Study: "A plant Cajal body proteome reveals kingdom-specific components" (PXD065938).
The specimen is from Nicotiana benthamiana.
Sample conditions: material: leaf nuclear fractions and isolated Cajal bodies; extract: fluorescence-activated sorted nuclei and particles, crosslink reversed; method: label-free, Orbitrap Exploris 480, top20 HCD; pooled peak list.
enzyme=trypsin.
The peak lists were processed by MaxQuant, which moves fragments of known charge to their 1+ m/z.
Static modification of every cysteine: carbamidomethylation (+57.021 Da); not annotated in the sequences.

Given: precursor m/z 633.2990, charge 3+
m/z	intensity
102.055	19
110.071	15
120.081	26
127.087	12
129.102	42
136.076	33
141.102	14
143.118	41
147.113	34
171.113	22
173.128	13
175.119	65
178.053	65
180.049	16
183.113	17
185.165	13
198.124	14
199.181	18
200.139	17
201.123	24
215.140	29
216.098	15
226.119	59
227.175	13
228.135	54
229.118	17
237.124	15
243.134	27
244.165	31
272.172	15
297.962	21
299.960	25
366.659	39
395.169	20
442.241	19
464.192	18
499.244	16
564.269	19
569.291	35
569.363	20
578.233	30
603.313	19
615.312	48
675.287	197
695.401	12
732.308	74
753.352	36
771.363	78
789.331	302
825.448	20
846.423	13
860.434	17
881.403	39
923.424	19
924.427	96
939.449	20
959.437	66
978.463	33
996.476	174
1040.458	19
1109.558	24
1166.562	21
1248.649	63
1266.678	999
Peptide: ELNREEPAGLGGPNCER [near certain]
Mods: only the fixed ones
Chemical formula: C76H124N26O29S
Monoisotopic mass: 1896.8748 Da
Bond coverage: 10 of 16
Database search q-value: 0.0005
Residues the ladder does not order: E1-L2, N3-E6, P7-A8, C15-E16
Peak assignments: a1 (102.055) | y1 (175.119) | a2 (215.140) | int. PAG (226.119) | int. GLG (228.135) | b2 (243.134) | y6^2+ (366.659) | y7^2+ (395.169) | y3 (464.192) | y11^2+ (564.269) | y4 (578.233) | y5 (675.287) | y6 (732.308) | b6-H2O (753.352) | b6 (771.363) | y7 (789.331) | b8 (939.449) | y9 (959.437) | b9-H2O (978.463) | b9 (996.476) | b10 (1109.558)